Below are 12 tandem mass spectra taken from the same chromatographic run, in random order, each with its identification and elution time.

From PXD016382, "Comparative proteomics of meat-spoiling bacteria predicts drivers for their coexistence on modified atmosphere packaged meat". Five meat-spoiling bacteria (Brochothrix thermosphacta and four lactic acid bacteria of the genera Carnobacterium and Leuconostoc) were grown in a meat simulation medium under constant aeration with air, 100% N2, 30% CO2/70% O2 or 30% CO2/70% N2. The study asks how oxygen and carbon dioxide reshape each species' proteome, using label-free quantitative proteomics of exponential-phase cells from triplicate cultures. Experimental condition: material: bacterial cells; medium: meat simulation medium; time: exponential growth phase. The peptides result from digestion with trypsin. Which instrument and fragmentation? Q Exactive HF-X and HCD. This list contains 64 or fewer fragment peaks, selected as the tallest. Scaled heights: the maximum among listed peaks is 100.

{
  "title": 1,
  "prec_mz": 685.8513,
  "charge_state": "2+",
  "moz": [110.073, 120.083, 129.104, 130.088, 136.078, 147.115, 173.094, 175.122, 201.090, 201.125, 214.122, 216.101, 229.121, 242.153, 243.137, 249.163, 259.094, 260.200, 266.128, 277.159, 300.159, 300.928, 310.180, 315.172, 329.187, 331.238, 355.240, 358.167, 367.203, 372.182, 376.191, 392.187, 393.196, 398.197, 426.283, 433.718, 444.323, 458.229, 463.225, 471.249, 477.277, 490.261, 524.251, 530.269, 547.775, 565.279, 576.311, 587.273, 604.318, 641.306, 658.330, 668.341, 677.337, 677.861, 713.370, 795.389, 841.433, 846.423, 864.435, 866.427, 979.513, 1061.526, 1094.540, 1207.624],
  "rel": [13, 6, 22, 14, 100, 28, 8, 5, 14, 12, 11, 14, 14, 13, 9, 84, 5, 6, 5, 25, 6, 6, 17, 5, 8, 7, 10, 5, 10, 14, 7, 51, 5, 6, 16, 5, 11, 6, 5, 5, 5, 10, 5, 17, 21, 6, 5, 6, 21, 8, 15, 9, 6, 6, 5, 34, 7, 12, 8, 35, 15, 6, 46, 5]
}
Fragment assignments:
immonium H	110.073
y1-H2O	129.104
y1-NH3	130.088
immonium Y	136.078
y1	147.115
internal LD-CO	201.125
internal LD	229.121
a2	249.163
internal HQ	266.128
b2	277.159
internal DLA	300.159
y2	310.180
y3	367.203
b3	392.187
y6++	398.197
y7++	433.718
y8++	490.261
y4	530.269
y9++	547.775
b5	576.311
y10++	604.318
y5-NH3	641.306
y5	658.330
parent-NH3++	677.337
b6	713.370
y6	795.389
b7	841.433
y7	866.427
y8	979.513
b9	1061.526
y9	1094.540
y10	1207.624
Potential peptides:
  YLDLAHQYGYK [almost certain]
RT: 41.9 min

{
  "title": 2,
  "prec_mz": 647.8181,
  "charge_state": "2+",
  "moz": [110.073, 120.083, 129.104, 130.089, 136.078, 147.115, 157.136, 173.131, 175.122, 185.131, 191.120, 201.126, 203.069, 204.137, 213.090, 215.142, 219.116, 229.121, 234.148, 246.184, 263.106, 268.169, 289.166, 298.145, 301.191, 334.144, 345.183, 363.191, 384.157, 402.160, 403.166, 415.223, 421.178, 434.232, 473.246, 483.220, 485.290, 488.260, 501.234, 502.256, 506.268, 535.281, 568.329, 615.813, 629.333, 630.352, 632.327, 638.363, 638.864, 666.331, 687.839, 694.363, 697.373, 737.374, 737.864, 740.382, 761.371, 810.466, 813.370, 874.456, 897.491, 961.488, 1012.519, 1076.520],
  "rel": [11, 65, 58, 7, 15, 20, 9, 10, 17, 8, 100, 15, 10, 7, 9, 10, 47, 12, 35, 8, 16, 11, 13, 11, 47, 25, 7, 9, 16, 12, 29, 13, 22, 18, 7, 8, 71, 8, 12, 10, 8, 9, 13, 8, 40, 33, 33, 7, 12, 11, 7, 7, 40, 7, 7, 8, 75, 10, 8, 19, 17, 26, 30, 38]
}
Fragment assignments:
immonium F	120.083
internal SI-CO	173.131
y1	175.122
a2	191.120
internal SI	201.126
internal DS	203.069
b2	219.116
internal FD	263.106
y2	289.166
b3	334.144
b4-H2O	403.166
b4	421.178
y4	485.290
y5-CH4SO	568.329
parent-CH4SO++	615.813
y5	632.327
y6-CH4SO	697.373
y6	761.371
y7	874.456
y8-CH4SO	897.491
y8	961.488
y9-CH4SO	1012.519
y9	1076.520
Potential peptides:
  AFDSIEM[Oxidation]PVNR [almost certain]
RT: 39.5 min

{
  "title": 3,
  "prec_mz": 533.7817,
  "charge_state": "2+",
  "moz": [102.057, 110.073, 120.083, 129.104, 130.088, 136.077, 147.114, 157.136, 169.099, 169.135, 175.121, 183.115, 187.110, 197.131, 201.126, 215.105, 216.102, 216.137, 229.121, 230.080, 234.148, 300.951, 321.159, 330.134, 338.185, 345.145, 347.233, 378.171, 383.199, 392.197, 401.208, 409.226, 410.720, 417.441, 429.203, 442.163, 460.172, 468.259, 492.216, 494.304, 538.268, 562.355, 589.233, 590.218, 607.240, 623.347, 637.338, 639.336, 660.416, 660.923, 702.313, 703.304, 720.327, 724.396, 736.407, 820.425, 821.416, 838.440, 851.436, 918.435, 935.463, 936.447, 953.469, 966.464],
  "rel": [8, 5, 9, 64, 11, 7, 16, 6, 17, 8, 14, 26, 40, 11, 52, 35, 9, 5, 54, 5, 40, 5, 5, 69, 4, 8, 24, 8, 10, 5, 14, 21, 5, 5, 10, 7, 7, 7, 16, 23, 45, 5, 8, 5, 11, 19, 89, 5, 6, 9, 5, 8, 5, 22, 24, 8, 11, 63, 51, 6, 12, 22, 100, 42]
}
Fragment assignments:
immonium E	102.057
immonium F	120.083
y1-H2O	129.104
y1-NH3	130.088
y1	147.114
a2	201.126
internal NT	216.102
y2-H2O	216.137
b2	229.121
internal DN	230.080
y2	234.148
internal NTE	345.145
y3	347.233
internal TEF	378.171
y7-H2O++	410.720
internal DNTE	460.172
internal NTEF	492.216
y4	494.304
y5	623.347
b6-H2O	702.313
b6-NH3	703.304
b6	720.327
y6	724.396
y7-H2O	820.425
y7-NH3	821.416
y7	838.440
y8-H2O	935.463
y8-NH3	936.447
y8	953.469
Potential peptides:
  IDNTEFISK [almost certain]
Likely interfering peptide: VDDVVEAYR, charge 2, m/z 533.27; its peaks: y1 175.121, b2 215.105, b3 330.134, y2 338.185, y3 409.226, b4 429.203, y4 538.268, y5 637.338, y6 736.407, y7 851.436, y8 966.464
RT: 37.6 min

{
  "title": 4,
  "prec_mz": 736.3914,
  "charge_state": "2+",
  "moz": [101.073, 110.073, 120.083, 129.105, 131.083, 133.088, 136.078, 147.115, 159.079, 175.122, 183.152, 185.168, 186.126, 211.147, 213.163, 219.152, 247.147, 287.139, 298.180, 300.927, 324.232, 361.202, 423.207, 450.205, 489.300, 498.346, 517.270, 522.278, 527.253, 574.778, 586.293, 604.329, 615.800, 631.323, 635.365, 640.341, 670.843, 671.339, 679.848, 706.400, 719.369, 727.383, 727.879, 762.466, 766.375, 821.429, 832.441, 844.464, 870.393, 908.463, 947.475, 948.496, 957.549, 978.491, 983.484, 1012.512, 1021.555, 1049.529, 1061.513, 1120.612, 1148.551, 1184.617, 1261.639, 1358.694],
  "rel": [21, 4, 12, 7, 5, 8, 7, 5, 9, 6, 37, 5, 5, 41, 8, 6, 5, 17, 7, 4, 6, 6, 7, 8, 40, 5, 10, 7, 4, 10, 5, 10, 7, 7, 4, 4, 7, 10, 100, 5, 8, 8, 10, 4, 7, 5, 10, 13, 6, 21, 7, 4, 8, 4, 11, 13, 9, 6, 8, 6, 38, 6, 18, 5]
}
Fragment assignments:
y1-H2O	129.105
y1	147.115
a2	183.152
b2	211.147
internal PIS	298.180
b3	324.232
y3	489.300
internal PISND	527.253
y9++	574.778
y4	604.329
y10++	631.323
b6	640.341
y11-H2O++	670.843
y11-NH3++	671.339
y11++	679.848
parent-H2O++	727.383
parent-NH3++	727.879
y6	832.441
y7	947.475
b9	983.484
y8	1061.513
y9	1148.551
y10	1261.639
y11	1358.694
Potential peptides:
  IPISNDLDDWRK [almost certain]
RT: 45.2 min

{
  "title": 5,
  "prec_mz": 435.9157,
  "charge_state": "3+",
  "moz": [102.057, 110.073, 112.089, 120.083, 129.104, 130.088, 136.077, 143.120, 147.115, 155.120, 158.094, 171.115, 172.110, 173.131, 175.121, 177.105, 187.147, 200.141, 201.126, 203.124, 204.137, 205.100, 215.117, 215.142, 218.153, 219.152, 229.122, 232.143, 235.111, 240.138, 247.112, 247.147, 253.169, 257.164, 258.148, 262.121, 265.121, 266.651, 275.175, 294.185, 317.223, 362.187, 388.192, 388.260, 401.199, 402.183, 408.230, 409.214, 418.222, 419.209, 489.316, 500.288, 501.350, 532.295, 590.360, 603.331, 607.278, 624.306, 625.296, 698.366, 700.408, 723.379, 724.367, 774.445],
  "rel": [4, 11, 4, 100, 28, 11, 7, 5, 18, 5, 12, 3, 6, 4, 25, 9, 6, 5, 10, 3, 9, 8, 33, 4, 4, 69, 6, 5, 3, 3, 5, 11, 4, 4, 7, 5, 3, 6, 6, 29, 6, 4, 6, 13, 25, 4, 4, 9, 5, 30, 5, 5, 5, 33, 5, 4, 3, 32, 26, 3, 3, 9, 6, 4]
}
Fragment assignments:
immonium R-NH3	112.089
immonium F	120.083
y1-H2O	129.104
y1-NH3	130.088
y1	147.115
b2-NH3	253.169
y2-H2O	257.164
y2-NH3	258.148
b4++	266.651
y2	275.175
y3	388.260
internal RFD	419.209
b4	532.295
y5	590.360
b6-H2O	698.366
y7	774.445
Potential peptides:
  LRFDPSTTIQK [almost certain]
RT: 39.7 min

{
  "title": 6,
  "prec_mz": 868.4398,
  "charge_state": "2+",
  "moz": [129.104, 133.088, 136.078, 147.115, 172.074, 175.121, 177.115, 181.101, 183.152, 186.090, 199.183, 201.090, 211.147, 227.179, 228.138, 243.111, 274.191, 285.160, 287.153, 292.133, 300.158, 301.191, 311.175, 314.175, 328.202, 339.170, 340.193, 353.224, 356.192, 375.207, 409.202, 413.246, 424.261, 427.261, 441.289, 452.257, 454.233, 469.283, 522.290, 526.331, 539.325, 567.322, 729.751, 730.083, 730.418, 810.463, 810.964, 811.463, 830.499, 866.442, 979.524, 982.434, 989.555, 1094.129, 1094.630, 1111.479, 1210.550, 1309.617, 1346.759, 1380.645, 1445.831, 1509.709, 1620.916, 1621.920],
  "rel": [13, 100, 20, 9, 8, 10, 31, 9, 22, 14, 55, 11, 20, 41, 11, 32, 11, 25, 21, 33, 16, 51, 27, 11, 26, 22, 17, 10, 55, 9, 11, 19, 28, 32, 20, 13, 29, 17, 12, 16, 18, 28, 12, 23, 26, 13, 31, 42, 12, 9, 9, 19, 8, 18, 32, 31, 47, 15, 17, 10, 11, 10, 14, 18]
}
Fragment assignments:
y1-H2O	129.104
y1	147.115
a2	199.183
b2	227.179
internal EAV	300.158
internal IEA	314.175
y3	409.202
internal IEAV	413.246
b4	427.261
y4	522.290
b5	526.331
y8	982.434
y9	1111.479
y10	1210.550
y11	1309.617
y13	1509.709
Potential peptides:
  LIEAVVETDEDLMMK [almost certain]
RT: 58.5 min

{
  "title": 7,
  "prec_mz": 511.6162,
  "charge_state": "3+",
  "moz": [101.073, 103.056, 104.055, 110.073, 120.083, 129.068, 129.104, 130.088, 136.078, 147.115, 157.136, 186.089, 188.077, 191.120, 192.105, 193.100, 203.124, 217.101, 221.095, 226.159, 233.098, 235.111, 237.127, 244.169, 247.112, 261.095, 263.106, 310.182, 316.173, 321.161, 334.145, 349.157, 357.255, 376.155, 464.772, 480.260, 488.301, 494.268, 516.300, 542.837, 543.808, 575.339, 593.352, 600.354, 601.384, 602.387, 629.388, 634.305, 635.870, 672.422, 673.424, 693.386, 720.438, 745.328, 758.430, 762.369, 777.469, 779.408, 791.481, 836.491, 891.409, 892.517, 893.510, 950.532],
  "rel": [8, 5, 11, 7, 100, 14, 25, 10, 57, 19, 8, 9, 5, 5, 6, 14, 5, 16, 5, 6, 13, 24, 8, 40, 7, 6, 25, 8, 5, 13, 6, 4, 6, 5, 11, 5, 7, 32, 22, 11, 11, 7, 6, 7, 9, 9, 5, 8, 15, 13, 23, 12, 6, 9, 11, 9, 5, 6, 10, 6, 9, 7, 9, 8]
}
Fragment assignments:
immonium H	110.073
immonium F	120.083
y1-H2O	129.104
y1-NH3	130.088
immonium Y	136.078
y1	147.115
a2	235.111
b2	263.106
y2	310.182
b3	334.145
y8++	464.772
y4	494.268
y10++	543.808
y11++	600.354
y12++	635.870
y13++	693.386
y6	720.438
y7	791.481
Potential peptides:
  FDAIGTHALIPSYK [almost certain]
Likely interfering peptide: AGGYAIMLPK, charge 2, m/z 510.79; its peaks: b2 129.068, b3 186.089, y2 244.169, b4 349.157, y3 357.255, y4 488.301, y5 601.384, y6 672.422
RT: 48.3 min

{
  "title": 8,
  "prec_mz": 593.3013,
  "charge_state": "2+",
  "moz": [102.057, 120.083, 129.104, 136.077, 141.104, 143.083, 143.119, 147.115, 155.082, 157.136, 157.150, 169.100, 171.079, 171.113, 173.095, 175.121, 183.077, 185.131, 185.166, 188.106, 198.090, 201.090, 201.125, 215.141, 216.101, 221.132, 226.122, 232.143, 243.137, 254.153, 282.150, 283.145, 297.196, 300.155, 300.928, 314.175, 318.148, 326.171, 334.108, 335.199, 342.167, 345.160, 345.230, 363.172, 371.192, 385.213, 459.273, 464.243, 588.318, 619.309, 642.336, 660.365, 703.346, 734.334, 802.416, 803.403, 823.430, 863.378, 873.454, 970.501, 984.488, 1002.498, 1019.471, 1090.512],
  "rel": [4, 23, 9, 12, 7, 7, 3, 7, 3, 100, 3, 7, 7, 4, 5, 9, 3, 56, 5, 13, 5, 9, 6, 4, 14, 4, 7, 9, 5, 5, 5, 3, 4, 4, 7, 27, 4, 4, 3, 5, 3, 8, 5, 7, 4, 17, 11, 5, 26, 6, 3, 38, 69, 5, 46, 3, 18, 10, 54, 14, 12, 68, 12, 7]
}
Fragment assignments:
immonium E	102.057
immonium F	120.083
y1-H2O	129.104
immonium Y	136.077
y1	147.115
a2	188.106
b2-H2O	198.090
b2	216.101
y3	335.199
b3-H2O	345.160
b3	363.172
y4	464.243
y6	660.365
y7	823.430
y8	970.501
Potential peptides:
  NTFYPVESTK [almost certain]
RT: 38.8 min

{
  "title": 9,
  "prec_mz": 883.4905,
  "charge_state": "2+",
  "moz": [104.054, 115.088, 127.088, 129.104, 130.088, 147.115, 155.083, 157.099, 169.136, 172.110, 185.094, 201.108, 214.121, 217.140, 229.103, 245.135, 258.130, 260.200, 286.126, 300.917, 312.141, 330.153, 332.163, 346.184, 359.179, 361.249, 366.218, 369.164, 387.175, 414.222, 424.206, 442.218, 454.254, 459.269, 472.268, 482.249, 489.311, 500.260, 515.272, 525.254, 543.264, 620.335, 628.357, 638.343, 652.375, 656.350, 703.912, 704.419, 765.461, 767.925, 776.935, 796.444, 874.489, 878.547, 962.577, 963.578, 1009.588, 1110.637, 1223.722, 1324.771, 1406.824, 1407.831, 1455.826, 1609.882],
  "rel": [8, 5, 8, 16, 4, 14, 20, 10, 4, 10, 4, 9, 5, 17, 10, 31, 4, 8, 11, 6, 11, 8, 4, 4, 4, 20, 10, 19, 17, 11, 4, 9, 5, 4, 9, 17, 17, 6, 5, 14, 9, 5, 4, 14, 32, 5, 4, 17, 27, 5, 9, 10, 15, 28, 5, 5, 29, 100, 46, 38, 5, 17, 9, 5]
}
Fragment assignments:
immonium M	104.054
internal GP-CO	127.088
a2	129.104
y1-NH3	130.088
y1	147.115
internal GP	155.083
b2	157.099
internal PM-CO	201.108
b3	214.121
internal ML-CO	217.140
internal PM	229.103
internal ML	245.135
y2	260.200
internal GPM	286.126
internal PMT-H2O	312.141
internal PMT	330.153
internal MTI	346.184
y3	361.249
internal GPMT	387.175
a5	414.222
b5-H2O	424.206
b5	442.218
internal ITML	459.269
y4	489.311
a6	515.272
b6-H2O	525.254
b6	543.264
a7	628.357
b7-H2O	638.343
y5	652.375
b7	656.350
y6	765.461
y13-H2O++	767.925
y13++	776.935
y14-H2O++	796.444
parent-H2O++	874.489
y7	878.547
y8	1009.588
y9	1110.637
y10	1223.722
y11	1324.771
y12	1455.826
y14	1609.882
Potential peptides:
  GVGPMTITMLLYQTIK [highly likely]
RT: 69.3 min

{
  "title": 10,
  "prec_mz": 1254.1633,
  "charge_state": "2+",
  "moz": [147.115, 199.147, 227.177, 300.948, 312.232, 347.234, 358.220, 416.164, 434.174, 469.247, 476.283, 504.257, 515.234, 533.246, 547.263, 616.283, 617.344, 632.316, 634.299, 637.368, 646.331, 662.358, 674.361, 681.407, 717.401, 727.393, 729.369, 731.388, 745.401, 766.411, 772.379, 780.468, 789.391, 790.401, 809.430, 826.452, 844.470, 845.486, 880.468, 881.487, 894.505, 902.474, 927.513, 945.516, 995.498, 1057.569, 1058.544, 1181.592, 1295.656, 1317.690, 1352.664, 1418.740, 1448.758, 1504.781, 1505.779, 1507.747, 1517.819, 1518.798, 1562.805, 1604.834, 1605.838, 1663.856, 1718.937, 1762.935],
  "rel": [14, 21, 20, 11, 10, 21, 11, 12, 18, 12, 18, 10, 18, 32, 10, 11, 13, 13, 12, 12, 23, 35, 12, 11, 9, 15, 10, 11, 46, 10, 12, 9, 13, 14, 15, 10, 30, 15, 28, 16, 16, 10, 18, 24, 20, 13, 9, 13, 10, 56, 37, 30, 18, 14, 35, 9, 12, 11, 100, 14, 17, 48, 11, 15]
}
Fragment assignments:
y1	147.115
b2	199.147
b3	312.232
y3	347.234
internal PIGNS	469.247
b6	617.344
y5	662.358
b7	674.361
a8	717.401
b8-H2O	727.393
b8	745.401
b9-CH4SO	780.468
y6	809.430
b9-H2O	826.452
b9	844.470
y7	880.468
b10-H2O	927.513
b10	945.516
y8	995.498
y10	1181.592
y11	1295.656
y12	1352.664
y14	1562.805
y15	1663.856
y16	1762.935
Potential peptides:
  VVITGM[Oxidation]GAVTPIGNSVDAFWESLK [almost certain]
RT: 65.4 min

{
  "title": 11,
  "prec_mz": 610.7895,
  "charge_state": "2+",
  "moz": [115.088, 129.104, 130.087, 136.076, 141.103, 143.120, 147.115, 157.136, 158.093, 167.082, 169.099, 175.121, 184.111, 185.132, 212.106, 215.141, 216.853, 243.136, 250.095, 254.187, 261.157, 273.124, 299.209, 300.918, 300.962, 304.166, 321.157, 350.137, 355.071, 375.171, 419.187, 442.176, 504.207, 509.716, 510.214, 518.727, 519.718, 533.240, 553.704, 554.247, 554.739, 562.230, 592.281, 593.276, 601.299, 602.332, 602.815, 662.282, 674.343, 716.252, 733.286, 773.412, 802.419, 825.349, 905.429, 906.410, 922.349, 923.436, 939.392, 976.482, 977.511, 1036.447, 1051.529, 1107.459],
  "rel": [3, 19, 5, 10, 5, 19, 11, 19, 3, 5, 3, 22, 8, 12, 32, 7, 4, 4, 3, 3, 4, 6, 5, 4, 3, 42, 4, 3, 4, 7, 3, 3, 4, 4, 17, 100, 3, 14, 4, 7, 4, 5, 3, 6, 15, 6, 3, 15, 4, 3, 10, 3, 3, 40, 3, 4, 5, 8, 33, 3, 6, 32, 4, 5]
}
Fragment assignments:
immonium Y	136.076
internal AP-CO	141.103
a2	157.136
y1-NH3	158.093
internal AP	169.099
y1	175.121
internal PN-CO	184.111
b2	185.132
internal PN	212.106
a3	254.187
y2	304.166
internal PNY	375.171
y8-NH3++	510.214
y8++	518.727
y4	533.240
y9++	554.247
y5	662.282
internal PNYEND	733.286
y6	825.349
y7	939.392
y8	1036.447
Potential peptides:
  IAPNYENDER [almost certain]
RT: 28.4 min

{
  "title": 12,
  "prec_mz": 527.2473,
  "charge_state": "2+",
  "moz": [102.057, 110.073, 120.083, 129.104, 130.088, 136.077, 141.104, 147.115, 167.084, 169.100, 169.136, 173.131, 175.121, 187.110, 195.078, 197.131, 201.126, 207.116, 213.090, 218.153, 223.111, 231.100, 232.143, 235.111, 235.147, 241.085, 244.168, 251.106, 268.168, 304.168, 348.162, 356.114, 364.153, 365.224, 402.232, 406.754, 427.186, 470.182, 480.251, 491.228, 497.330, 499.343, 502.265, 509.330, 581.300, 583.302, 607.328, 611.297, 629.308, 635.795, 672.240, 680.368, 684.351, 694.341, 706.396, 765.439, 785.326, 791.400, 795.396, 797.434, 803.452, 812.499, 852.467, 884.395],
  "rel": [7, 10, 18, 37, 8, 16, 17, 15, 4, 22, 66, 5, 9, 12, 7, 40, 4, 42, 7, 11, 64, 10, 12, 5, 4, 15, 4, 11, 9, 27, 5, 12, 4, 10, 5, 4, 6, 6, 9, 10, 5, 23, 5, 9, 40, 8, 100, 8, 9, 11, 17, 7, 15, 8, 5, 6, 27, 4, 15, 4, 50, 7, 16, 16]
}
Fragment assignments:
a1	102.057
immonium F	120.083
y1-H2O	129.104
y1-NH3	130.088
y1	147.115
y2-NH3	201.126
y2	218.153
a2	231.100
b2-H2O	241.085
b3-H2O	356.114
y3	365.224
y4	480.251
y5	581.300
y6	680.368
y7	795.396
Potential peptides:
  EEDVTDFAK [almost certain]
Likely interfering peptide: SYPVPYTAR, charge 2, m/z 527.28; its peaks: y1 175.121, b2 251.106, b3 348.162, y5 607.328, y6 706.396, y7 803.452
RT: 37.8 min